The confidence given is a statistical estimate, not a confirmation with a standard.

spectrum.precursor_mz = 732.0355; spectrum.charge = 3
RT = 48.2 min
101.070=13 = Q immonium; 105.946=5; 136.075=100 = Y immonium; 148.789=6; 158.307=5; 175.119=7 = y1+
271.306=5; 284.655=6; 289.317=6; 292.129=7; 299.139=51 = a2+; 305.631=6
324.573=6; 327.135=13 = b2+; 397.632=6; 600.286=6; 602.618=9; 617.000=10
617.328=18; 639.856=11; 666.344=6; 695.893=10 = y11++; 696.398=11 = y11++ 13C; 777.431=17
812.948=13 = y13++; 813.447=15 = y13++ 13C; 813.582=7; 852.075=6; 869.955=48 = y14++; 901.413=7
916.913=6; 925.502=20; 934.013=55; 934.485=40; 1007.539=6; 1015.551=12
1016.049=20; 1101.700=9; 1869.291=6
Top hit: YYQNAYLHLRPFYSTTR isolated at M+1
Assignment confidence: 70%
Other candidates: YYQ(+0.98)NAYLHLRPFYSTTR (15%)
From protein: Alpha-2-macroglobulin-like protein 1 (A2ML1, A8K2U0); Organism: Homo sapiens; Neutral mass: 2193.085 Da (M+1 peak)

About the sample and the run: Source species: Homo sapiens. Peptides were generated by digestion with trypsin. Fragmentation was carried out by HCD.